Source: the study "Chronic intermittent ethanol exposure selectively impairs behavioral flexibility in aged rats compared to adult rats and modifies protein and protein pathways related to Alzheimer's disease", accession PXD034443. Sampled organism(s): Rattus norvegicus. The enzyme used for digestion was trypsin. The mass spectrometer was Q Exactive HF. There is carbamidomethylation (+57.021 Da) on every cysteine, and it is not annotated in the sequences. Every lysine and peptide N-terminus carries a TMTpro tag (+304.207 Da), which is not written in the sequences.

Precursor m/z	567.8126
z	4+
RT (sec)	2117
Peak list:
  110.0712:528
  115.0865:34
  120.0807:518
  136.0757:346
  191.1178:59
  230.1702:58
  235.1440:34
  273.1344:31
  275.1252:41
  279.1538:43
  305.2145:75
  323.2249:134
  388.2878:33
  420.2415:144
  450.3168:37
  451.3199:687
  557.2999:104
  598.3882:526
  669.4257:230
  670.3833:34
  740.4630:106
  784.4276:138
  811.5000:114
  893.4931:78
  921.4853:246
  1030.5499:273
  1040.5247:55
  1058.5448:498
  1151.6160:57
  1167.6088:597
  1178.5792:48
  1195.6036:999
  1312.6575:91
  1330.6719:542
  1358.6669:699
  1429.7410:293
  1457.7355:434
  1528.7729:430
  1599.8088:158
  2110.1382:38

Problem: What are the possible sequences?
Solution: DHLNHHHYVAAAFK
Estimated probability: 99%

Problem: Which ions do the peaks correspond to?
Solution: imm H = 110.0712 | imm F = 120.0807 | imm Y = 136.0757 | internal-HH = 275.1252 | b2(2+) = 279.1538 | tag ion = 305.2145 | b1 = 420.2415 | y1 = 451.3199 | b2 = 557.2999 | y2 = 598.3882 | y3 = 669.4257 | b3 = 670.3833 | y4 = 740.4630 | b4 = 784.4276 | y5 = 811.5000 | a5 = 893.4931 | b5 = 921.4853 | a6 = 1030.5499 | b6-H2O = 1040.5247 | b6 = 1058.5448 | a7 = 1167.6088 | b7-NH3 = 1178.5792 | b7 = 1195.6036 | a8 = 1330.6719 | b8 = 1358.6669 | a9 = 1429.7410 | b9 = 1457.7355 | b10 = 1528.7729 | b11 = 1599.8088

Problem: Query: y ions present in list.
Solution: y1, y2, y3, y4 and y5.

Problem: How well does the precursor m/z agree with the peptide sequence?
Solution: The calculated m/z equals 567.8125; accordingly, the error equals +0.2 ppm.